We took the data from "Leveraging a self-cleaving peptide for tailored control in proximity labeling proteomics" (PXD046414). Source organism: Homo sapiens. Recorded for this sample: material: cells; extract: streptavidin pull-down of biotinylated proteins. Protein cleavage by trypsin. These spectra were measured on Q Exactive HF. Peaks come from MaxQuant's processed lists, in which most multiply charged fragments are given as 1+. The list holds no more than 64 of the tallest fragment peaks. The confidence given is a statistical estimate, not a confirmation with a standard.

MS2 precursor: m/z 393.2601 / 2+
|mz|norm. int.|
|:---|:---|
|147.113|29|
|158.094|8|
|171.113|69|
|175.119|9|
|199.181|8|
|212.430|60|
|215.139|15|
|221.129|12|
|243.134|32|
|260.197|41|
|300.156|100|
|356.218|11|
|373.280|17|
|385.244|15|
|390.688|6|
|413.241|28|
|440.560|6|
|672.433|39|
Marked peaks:
m/z 147.113: y1 +K
m/z 260.197: y2 +I
m/z 373.280: y3 +I
m/z 672.433: y6 +GIE
m/z 171.113: b2 +IG
m/z 413.241: b4 +IE
m/z 385.244: a4
m/z 215.139: int(IE-CO)
m/z 243.134: int(IE)
m/z 300.156: int(GIE)
m/z 356.218: int(IEI)
Match: IGIEIIK
Estimated confidence: 50%
Close rivals: IGELILK 15%; IGELLIK 15%; other 20%
Observed mass: 784.506 Da